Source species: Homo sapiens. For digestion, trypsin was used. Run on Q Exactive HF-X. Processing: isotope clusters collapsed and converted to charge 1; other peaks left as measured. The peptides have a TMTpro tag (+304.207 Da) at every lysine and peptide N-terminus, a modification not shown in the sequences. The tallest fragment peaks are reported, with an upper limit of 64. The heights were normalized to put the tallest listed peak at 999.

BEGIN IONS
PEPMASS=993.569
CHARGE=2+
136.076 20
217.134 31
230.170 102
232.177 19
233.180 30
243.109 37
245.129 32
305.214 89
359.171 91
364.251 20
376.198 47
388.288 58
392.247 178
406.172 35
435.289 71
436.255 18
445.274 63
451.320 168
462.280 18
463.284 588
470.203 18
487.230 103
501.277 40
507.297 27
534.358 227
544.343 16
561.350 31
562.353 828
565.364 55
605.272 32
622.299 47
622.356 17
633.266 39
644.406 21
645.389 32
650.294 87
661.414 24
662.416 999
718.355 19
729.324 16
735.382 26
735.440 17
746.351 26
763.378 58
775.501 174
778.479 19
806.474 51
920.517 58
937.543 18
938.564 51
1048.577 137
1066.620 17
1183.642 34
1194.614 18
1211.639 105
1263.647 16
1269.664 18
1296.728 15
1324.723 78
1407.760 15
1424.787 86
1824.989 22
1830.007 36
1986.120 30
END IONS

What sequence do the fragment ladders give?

The precursor m/z of 993.569 at charge 2+ translates to a neutral mass of 1985.123 Da.

The y ions, taken from the C-terminus, build up from water plus a proton (19.018):
y1 451.320: +432.302 = K(+304.21)
y2 565.364: +114.044 = N
y3 662.416: +97.052 = P
y4 775.501: +113.085 = L/I
y5 938.564: +163.063 = Y
y6 1066.620: +128.056 = Q
y ion 1424.787: +358.167 = an unread stretch
Spacing between the final y ion and MH+: 561.34 = a gap consistent with R + T, after taking off the terminal +304.21

b ions read from the N-terminal end; the starting point is a proton (1.007):
b1 392.247: +391.240 = S with the terminal +304.21
b2 463.284: +71.037 = A
b3 562.353: +99.069 = V
b5 806.474: +244.121 = a gap consistent with F + P, or L/I + M
b6 920.517: +114.043 = N
b7 1048.577: +128.060 = Q
b8 1211.639: +163.062 = Y
b9 1324.723: +113.084 = L/I
Last b ion to whole peptide (MH+, less water): 643.40 = an unread stretch

Putting the steps together: SAV[244.121 Da]NQYLPNK. This is not a full sequence. L is written for L/I.

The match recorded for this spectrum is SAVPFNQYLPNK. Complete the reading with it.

PF weighs 244.121, for the gap of 244.121.
Its calculated mass is 1985.123 Da, and the precursor gives 1985.123.

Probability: 0.99
Marked peaks: 136.076 is imm. Y, 217.134 is internal PF-CO, 243.109 is internal NQ, 245.129 is internal PF, 305.214 is intact tag, 359.171 is internal PFN, 364.251 is a1, 392.247 is b1, 406.172 is internal NQY, 435.289 is a2, 445.274 is b2-H2O, 451.320 is y1, 463.284 is b2, 487.230 is internal PFNQ, 534.358 is a3, 544.343 is b3-H2O, 562.353 is b3, 565.364 is y2, 644.406 is y3-H2O, 645.389 is y3-NH3, 650.294 is internal PFNQY, 662.416 is y3, 763.378 is internal PFNQYL, 775.501 is y4, 778.479 is a5, 806.474 is b5, 920.517 is b6, 938.564 is y5, 1048.577 is b7, 1066.620 is y6, 1183.642 is a8, 1194.614 is b8-NH3, 1211.639 is b8, 1296.728 is a9, 1324.723 is b9, 1407.760 is y9-NH3, 1424.787 is y9, 1986.120 is prec